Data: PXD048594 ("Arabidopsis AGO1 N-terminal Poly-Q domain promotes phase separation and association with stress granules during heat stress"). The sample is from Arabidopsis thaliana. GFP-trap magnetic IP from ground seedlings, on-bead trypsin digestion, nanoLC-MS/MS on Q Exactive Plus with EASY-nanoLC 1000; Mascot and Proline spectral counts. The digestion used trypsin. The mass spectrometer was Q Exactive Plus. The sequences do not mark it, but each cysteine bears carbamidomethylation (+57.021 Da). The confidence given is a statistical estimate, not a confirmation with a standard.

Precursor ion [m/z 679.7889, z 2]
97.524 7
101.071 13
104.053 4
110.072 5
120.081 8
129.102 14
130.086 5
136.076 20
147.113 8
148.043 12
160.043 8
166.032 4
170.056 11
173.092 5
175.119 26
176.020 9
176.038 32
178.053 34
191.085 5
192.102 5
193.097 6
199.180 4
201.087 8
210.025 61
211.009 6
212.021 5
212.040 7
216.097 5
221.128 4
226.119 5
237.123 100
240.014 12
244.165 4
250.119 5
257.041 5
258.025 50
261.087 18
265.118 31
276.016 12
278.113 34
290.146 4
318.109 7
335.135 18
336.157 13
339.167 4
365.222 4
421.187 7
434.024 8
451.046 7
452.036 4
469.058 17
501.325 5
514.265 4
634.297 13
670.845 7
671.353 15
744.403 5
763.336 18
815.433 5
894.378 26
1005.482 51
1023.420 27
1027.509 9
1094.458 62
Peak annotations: 104.05 [immonium M], 136.08 [immonium Y], 175.12 [y_1], 237.12 [a_2], 265.12 [b_2], 290.15 [y_2], 336.16 [b_3], 421.19 [y_3], 634.30 [y_5], 763.34 [y_6], 894.38 [y_7], 1023.42 [y_8], 1094.46 [y_9]
Candidate sequences:
* TYAEMENVMDR (99%)
Chemical formula: C55H87N15O21S2; Share of listed intensity explained: 37%; Backbone bonds with an ion: 8 of 10; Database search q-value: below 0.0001